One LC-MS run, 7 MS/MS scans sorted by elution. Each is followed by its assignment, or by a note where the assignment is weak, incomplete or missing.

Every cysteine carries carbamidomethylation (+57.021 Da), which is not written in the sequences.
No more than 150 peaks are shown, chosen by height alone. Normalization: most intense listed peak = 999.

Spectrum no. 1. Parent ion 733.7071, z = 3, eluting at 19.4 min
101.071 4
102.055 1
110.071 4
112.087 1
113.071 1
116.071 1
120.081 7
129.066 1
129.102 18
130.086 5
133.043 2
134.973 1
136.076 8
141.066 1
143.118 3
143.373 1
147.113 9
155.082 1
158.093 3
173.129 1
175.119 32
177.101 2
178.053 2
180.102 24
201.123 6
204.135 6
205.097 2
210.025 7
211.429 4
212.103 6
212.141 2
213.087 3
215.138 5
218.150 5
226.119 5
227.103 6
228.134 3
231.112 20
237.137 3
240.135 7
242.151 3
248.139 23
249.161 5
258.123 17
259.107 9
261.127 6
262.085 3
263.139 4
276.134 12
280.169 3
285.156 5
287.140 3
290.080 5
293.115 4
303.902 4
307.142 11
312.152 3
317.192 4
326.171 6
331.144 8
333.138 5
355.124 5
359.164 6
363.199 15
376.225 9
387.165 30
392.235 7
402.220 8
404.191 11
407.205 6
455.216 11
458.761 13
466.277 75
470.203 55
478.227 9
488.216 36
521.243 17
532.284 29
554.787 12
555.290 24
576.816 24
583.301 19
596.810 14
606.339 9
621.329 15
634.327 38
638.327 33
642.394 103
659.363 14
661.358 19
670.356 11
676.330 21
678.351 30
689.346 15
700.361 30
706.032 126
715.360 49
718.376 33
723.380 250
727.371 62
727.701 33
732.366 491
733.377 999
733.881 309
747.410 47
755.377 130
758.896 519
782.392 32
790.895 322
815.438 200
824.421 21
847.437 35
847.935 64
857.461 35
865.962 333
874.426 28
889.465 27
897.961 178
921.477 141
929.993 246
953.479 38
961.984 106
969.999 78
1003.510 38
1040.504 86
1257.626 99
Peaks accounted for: 175.119 (y1), 466.277 (y3), 678.351 (y5), 532.284 (y9++), 596.810 (y10++), 755.377 (y13++), 790.895 (y14++), 847.437 (y15++), 897.961 (y16++), 961.984 (y17++), 276.134 (b2), 404.191 (b3), 158.093 (y1-NH3), 723.380 (y13-CH4SO++), 758.896 (y14-CH4SO++), 815.438 (y15-CH4SO++), 865.962 (y16-CH4SO++), 929.993 (y17-CH4SO++), 953.479 (y17-NH3++), 258.123 (b2-H2O), 259.107 (b2-NH3), 387.165 (b3-NH3), 488.216 (b4-NH3), 101.071 (a1), 248.139 (a2), 727.371 (prec-H2O+++), 242.151 (int. IAG), 102.055 (E immonium), 112.087 (R-NH3 immonium), 120.081 (F immonium), 136.076 (Y immonium), 727.701 (prec-H2O+++ isotope), 847.935 (y15++ isotope)
Peptide call: QFQTIAGLM[Oxidation]EGTARPDYKR at M+1
Confidence: 0.99
Alternatives: none
PTMs: oxidation on M9
Explained intensity: 45%
Backbone bonds with an ion: 10 of 18
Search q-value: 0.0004
Source protein: H(+)-exporting diphosphatase (PPAR00522_LOCUS9440, A0A6U0VPJ2)

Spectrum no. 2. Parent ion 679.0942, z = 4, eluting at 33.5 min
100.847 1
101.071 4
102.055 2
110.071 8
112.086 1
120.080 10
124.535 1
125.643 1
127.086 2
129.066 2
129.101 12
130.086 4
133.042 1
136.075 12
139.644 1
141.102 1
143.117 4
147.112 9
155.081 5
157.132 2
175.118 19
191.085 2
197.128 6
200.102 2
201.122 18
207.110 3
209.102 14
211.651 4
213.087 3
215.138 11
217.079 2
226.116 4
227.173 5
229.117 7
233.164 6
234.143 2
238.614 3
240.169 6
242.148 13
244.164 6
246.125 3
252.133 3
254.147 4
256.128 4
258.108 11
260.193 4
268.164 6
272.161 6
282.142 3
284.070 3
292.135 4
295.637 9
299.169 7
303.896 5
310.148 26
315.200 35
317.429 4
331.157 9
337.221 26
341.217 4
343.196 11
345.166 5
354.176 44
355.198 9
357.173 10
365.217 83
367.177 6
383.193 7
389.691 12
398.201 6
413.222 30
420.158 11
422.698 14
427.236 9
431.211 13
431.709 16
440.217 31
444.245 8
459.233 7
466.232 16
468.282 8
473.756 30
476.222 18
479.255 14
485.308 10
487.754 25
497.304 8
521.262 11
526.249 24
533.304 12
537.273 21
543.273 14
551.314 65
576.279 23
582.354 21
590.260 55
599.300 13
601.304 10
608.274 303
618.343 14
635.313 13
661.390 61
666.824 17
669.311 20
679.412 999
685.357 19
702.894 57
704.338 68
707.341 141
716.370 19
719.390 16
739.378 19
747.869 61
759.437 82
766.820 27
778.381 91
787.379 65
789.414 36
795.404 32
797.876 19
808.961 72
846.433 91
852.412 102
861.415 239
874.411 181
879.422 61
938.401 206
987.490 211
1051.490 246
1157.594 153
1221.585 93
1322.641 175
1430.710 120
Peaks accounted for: -
Peptide call: no reliable match

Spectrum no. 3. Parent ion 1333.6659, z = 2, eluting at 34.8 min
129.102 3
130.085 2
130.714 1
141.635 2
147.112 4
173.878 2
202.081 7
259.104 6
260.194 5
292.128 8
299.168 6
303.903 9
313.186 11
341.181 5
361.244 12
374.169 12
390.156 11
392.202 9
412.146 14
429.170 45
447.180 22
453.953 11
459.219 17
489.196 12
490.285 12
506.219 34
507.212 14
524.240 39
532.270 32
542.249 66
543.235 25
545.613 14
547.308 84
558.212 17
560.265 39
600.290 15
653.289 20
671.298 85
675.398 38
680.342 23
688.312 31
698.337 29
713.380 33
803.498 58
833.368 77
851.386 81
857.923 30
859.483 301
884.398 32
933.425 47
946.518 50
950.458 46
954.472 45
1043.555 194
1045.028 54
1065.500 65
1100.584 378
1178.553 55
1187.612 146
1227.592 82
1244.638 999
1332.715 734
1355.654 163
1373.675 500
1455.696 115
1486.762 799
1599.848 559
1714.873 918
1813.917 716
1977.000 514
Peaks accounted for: 147.112 (y1), 260.194 (y2), 361.244 (y3), 490.285 (y4), 547.308 (y5), 675.398 (y6), 859.483 (y8), 946.518 (y9), 1043.555 (y10), 1100.584 (y11), 1187.612 (y12), 1244.638 (y13), 1373.675 (y14), 1486.762 (y15), 1599.848 (y16), 1714.873 (y17), 1813.917 (y18), 1977.000 (y19), 390.156 (b4), 447.180 (b5), 560.265 (b6), 688.312 (b7), 851.386 (b8), 950.458 (b9), 1178.553 (b11), 129.102 (y1-H2O), 130.085 (y1-NH3), 1227.592 (y13-NH3), 1355.654 (y14-H2O), 429.170 (b5-H2O), 542.249 (b6-H2O), 543.235 (b6-NH3), 671.298 (b7-NH3), 833.368 (b8-H2O), 933.425 (b9-NH3), 532.270 (a6), 202.081 (int. SN), 259.104 (int. NSG), 292.128 (int. QY), 299.168 (int. GIQ), 313.186 (int. PSK), 506.219 (int. QYVD), 600.290 (int. PSKGET)
Peptide call: TSNSGIQYVDILEGSGPSPSKGETIK at M+2
Confidence: 0.99
Alternatives: none
PTMs: none
Explained intensity: 84%
Backbone bonds with an ion: 21 of 25
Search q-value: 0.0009
Source protein: peptidylprolyl isomerase (PPAR00522_LOCUS13563, A0A7S0YIP7)

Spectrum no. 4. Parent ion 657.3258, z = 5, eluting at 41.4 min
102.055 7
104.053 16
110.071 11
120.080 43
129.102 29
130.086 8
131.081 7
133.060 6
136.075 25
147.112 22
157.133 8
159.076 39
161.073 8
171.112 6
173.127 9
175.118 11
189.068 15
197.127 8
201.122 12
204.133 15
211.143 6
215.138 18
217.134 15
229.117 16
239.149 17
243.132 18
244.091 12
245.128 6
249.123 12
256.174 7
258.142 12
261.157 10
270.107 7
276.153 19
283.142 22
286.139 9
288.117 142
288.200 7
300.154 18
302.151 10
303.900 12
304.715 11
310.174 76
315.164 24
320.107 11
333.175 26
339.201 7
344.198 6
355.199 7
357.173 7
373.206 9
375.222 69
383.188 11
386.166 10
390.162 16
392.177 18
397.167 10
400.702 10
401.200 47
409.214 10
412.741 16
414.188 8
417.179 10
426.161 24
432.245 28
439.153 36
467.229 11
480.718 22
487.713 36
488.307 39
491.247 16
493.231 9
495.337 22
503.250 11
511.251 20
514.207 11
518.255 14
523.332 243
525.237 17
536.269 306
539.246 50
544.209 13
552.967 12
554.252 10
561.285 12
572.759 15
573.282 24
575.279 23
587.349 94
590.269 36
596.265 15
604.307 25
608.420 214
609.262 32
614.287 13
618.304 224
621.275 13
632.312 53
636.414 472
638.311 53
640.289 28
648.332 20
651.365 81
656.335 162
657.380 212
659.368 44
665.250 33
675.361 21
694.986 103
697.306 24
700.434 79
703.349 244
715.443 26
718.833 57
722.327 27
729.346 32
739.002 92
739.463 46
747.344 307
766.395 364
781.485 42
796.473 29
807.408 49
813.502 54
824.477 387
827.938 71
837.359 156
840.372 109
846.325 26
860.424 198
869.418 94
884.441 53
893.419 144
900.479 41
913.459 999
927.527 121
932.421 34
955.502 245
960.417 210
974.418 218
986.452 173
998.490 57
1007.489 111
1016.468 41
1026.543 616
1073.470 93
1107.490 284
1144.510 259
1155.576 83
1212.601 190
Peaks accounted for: -
Peptide call: no peptide assigned

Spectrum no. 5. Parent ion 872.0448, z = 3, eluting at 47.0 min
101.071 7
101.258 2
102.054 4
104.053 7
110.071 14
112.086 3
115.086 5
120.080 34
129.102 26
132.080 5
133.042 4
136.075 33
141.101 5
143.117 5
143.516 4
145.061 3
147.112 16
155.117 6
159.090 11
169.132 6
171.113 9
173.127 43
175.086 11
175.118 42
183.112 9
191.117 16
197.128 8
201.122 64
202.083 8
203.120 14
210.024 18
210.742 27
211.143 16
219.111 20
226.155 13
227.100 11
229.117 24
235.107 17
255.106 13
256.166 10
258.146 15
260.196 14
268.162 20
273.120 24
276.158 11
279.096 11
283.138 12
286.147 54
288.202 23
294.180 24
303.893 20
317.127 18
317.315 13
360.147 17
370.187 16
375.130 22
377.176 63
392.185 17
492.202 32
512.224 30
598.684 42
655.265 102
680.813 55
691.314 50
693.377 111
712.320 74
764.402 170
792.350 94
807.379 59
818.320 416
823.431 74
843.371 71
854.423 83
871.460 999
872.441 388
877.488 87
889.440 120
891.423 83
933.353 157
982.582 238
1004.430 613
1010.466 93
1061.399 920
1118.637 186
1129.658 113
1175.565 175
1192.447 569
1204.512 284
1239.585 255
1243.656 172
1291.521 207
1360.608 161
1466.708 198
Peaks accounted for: 175.118 (y1), 377.176 (y3), 492.202 (y4), 655.265 (y5), 818.320 (y6), 933.353 (y7), 1192.447 (y10), 1291.521 (y11), 219.111 (b2), 273.120 (y2-NH3), 360.147 (y3-NH3), 1204.512 (b12-H2O), 191.117 (a2), 143.117 (int. IG-CO), 145.061 (int. GS), 171.113 (int. IG), 201.122 (int. VE-CO), 202.083 (int. GSG), 229.117 (int. VE), 258.146 (int. IGS), 279.096 (int. DY), 317.127 (int. GCV), 375.130 (int. MGAD), 102.054 (E immonium), 104.053 (M immonium), 112.086 (R-NH3 immonium), 120.080 (F immonium), 133.042 (C(cam) immonium), 136.075 (Y immonium)
Peptide call: AFIGSGCVVEDSVVMGADYYDSDR at M+2
Confidence: 0.90
Alternatives: none
PTMs: only the fixed ones
Explained intensity: 26%
Backbone bonds with an ion: 9 of 23
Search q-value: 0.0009
Source protein: glucose-1-phosphate adenylyltransferase (PPAR00522_LOCUS6179, A0A6U0V060)

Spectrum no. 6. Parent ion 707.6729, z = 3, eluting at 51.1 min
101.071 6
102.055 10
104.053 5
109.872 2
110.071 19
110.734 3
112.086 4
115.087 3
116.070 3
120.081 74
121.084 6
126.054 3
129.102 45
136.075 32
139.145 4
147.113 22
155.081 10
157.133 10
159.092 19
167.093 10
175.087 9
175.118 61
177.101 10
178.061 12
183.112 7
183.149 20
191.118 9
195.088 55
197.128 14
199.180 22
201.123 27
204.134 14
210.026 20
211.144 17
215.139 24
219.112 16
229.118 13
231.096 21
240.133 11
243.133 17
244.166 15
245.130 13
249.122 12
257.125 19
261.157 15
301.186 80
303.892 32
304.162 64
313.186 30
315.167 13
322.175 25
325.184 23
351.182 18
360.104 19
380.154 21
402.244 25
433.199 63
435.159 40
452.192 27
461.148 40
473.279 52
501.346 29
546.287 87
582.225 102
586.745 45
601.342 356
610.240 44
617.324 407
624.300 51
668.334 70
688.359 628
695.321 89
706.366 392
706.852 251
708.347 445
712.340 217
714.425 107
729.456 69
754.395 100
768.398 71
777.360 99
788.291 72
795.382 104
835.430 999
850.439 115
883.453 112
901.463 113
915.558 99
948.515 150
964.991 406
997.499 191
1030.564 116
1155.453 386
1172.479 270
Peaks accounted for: 175.118 (y1), 304.162 (y2), 433.199 (y3), 546.287 (y4), 617.324 (y5), 688.359 (y6), 835.430 (y7), 948.515 (y8), 452.192 (b4), 712.340 (b6), 1172.479 (b10), 586.745 (b10++), 435.159 (b4-NH3), 582.225 (b5-NH3), 695.321 (b6-NH3), 795.382 (b7-H2O), 1155.453 (b10-NH3), 101.071 (a1), 167.093 (int. GH-CO), 191.118 (int. FA-CO), 195.088 (int. GH), 197.128 (int. IT-H2O), 201.123 (int. DI-CO), 215.139 (int. IT), 219.112 (int. FA), 229.118 (int. DI), 231.096 (int. TE), 243.133 (int. LE), 360.104 (int. EDD), 461.148 (int. TEDD), 102.055 (E immonium), 110.071 (H immonium), 112.086 (R-NH3 immonium), 120.081 (F immonium), 121.084 (F immonium isotope)
Peptide call: QGHEFITEDDIFAALEER at M+1
Confidence: 0.99
Alternatives: none
PTMs: none
Explained intensity: 51%
Backbone bonds with an ion: 10 of 17
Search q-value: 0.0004
Source protein: AAA+ ATPase domain-containing protein (PPAR00522_LOCUS18300, A0A7S0VCJ1)

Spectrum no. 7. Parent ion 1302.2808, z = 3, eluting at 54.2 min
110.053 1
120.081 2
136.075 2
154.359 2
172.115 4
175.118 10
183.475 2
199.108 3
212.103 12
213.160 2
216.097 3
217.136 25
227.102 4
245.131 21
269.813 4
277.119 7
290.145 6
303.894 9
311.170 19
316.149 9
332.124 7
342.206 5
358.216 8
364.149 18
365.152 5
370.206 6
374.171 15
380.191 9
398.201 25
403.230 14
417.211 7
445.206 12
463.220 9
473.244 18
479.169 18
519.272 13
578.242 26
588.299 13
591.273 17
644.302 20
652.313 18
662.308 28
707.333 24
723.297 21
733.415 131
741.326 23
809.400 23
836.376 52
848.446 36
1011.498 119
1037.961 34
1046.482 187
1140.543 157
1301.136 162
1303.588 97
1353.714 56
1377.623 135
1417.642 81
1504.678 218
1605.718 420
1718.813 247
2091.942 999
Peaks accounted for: 175.118 (y1), 290.145 (y2), 403.230 (y3), 733.415 (y6), 848.446 (y7), 1011.498 (y8), 1140.543 (y9), 652.313 (y10++), 1417.642 (y11), 1504.678 (y12), 1605.718 (y13), 1718.813 (y14), 2091.942 (y17), 1046.482 (y17++), 1377.623 (y23++), 245.131 (b2), 358.216 (b3), 473.244 (b4), 707.333 (b6), 836.376 (b7), 1037.961 (y17-NH3++), 217.136 (a2), 199.108 (int. TP), 216.097 (int. QS), 227.102 (int. PE), 316.149 (int. LDS), 364.149 (int. SFE), 479.169 (int. DSFE), 588.299 (int. PEFIT), 120.081 (F immonium), 136.075 (Y immonium), 365.152 (int. SFE isotope)
Peptide call: MLLDSFEVQSPN[Deamidated]VSYTPEFITSNYEYDTTKIDR at M+1
Confidence: 0.60
Alternatives: MLLDSFEVQSPNVSYTPEFITSNYEYDTTKIDR at M+2 [0.30]
The extra dalton could be deamidation or an isotope peak.
Source protein: inositol-3-phosphate synthase (PPAR00522_LOCUS19933, A0A7S0VHK9)

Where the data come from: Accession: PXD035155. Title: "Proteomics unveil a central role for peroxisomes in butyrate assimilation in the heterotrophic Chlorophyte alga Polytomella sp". Species sampled: Polytomella sp. SAG 198.80. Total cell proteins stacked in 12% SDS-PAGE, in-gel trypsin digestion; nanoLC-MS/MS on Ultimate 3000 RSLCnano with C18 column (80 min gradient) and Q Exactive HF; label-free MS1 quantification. Sample details: strain: SAG 198.80; material: cells; medium: HAP medium with acetate (1 gC/L); time: exponential growth phase. Enzyme: trypsin. MS/MS acquired on Q Exactive HF.